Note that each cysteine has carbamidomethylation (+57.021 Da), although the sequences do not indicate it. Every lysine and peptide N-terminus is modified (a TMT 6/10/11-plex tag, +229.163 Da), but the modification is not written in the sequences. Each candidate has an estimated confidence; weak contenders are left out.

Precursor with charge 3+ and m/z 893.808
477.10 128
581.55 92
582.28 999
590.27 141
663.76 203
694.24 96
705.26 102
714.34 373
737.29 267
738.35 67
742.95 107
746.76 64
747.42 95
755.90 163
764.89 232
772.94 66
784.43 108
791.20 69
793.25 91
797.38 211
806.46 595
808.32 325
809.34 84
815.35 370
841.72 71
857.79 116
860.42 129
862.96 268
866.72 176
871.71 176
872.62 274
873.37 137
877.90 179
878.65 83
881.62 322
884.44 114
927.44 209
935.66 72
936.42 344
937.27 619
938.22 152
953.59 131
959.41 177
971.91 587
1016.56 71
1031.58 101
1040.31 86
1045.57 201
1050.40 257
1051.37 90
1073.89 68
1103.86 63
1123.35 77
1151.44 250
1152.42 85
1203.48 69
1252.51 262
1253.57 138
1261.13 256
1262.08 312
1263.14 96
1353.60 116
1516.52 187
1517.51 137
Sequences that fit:
#1 EKFAGGDYTTTIEAFISASGR, 99%
PTMs: only the fixed ones | Chemical formula: C114[13C]8H189N27[15N]2O38 | Theoretical neutral mass: 2678.3957 Da | Explained intensity: 67% | Backbone bonds with an ion: 11 of 20 | Protein's organism: Homo sapiens
Marked peaks:
477.10 128 y5
581.55 92 ?
582.28 999 b7 2+
590.27 141 y6
663.76 203 b8 2+
694.24 96 ?
705.26 102 ?
714.34 373 b9 2+
737.29 267 y7
738.35 67 y7 M+1
742.95 107 ?
746.76 64 ?
747.42 95 ?
755.90 163 b10-H2O 2+
764.89 232 b10 2+
772.94 66 ?
784.43 108 ?
791.20 69 y8-NH3
793.25 91 ?
797.38 211 ?
806.46 595 b11-H2O 2+
808.32 325 y8
809.34 84 y8 M+1
815.35 370 b11 2+
841.72 71 ?
857.79 116 ?
860.42 129 ?
862.96 268 b12-H2O 2+
866.72 176 ?
871.71 176 b12 2+
872.62 274 ?
873.37 137 y17 2+
877.90 179 ?
878.65 83 ?
881.62 322 ?
884.44 114 ?
927.44 209 b13-H2O 2+
935.66 72 ?
936.42 344 b13 2+
937.27 619 y9
938.22 152 y9 M+1
953.59 131 ?
959.41 177 ?
971.91 587 b14 2+
1016.56 71 ?
1031.58 101 ?
1040.31 86 ?
1045.57 201 b15 2+
1050.40 257 y10
1051.37 90 y10 M+1
1073.89 68 ?
1103.86 63 ?
1123.35 77 ?
1151.44 250 y11
1152.42 85 y11 M+1
1203.48 69 ?
1252.51 262 y12
1253.57 138 y12 M+1
1261.13 256 ?
1262.08 312 ?
1263.14 96 ?
1353.60 116 y13
1516.52 187 y14
1517.51 137 y14 M+1

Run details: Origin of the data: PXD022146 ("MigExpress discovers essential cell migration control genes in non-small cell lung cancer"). Material from Homo sapiens was analysed. Sample details: material: cultured cells (cell lysate); medium: RPMI with 10% FBS. Protease for the digest: trypsin. Note that the data were acquired on Orbitrap Fusion Lumos with CID fragmentation. Fragments were measured at unit resolution, so match them within 0.5 m/z.